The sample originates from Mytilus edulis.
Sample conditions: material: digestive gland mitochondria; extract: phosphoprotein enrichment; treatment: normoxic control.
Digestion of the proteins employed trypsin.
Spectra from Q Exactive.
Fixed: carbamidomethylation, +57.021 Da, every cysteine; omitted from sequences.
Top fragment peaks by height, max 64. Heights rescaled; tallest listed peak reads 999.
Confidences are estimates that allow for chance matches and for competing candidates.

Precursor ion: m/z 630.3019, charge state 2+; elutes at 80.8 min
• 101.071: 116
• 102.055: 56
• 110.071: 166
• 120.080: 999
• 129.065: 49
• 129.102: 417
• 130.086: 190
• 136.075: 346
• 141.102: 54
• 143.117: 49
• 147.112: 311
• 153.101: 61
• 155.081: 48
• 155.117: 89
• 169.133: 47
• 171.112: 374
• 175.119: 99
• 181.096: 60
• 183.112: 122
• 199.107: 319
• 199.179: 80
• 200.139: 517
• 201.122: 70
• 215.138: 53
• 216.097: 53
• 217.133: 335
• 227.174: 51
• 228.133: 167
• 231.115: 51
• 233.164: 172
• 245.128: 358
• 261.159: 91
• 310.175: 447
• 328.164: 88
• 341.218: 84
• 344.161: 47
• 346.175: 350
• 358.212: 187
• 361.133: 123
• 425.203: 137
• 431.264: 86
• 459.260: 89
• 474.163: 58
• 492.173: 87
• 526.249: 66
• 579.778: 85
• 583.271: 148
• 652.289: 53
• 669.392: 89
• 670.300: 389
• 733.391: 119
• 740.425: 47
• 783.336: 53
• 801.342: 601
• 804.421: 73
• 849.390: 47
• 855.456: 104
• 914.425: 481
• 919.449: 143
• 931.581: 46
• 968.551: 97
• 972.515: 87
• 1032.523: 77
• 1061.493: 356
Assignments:
- 147.112: y1
- 310.175: y2
- 425.203: y3
- 526.249: y4
- 583.271: y5
- 670.300: y6
- 801.342: y7
- 914.425: y8
- 1061.493: y9
- 579.778: y10++
- 199.107: b2
- 346.175: b3
- 459.260: b4
- 129.102: y1-H2O
- 130.086: y1-NH3
- 652.289: y6-H2O
- 783.336: y7-H2O
- 181.096: b2-H2O
- 328.164: b3-H2O
- 171.112: a2
- 431.264: a4
- 217.133: int PF-CO
- 233.164: int FL-CO
- 245.128: int PF
- 261.159: int FL
- 358.212: int PFL
- 361.133: int SGTD
- 120.080: F immonium
- 136.075: Y immonium
ID: TPFLMSGTDYK
P(correct): 99%
Alternatives: none in contention
Formula: C57H86N12O18S | Precursor error: -0.9 ppm | Intensity explained: 71% | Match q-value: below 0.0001 | Protein: acetyl-CoA C-acyltransferase (MEDL_21777, A0A8S3RL88) | Species: Mytilus edulis | Measured neutral mass: 1258.589 Da | Stretches of unproven order: none
Likely interfering peptide: NLLDAPM(ox)VVGSK, charge 2, m/z 630.34; its peaks: b2 228.133, b3 341.218, y7 733.391, y8 804.421, y9 919.449